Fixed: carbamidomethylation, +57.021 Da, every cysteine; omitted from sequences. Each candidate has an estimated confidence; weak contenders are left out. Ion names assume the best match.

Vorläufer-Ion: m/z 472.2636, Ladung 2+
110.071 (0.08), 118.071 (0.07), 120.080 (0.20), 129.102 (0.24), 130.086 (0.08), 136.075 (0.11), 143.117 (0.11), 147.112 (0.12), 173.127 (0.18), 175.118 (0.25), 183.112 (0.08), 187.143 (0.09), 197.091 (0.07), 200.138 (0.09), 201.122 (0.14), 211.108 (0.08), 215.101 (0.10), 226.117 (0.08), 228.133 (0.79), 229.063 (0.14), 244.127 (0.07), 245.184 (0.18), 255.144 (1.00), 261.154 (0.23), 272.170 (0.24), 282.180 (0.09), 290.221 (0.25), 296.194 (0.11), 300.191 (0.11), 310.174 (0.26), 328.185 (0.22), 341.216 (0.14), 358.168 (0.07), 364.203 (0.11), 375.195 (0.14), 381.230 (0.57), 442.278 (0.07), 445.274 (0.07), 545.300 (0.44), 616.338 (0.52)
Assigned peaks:
y1-18 129.102
y1-17 130.086
y1 147.112
b2-18 197.091
b2 215.101
y2-17 244.127
y2 261.154
a3 300.191
b3-18 310.174
b3 328.185
y3-17 358.168
y3 375.195
y5 545.300
y6 616.338
Possible sequences:
1. (fo)-VSLAGLNNK (confidence 85%)
Intensity explained: 33% | Bonds covered: 6 of 8 | Protein: Aspartate aminotransferase, cytoplasmic (aatB, Q54SF7) | Taxon: Dictyostelium discoideum | Observed mass: 942.513 Da | Order not shown by the fragments: V1-S2, G5-L6

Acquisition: Species in the dataset: Dictyostelium discoideum and Salmonella enterica subsp. enterica serovar Typhimurium str. 14028S. The sample: fraction: gel slice 6. Digestion enzyme: trypsin. Which instrument and fragmentation? Q Exactive and HCD.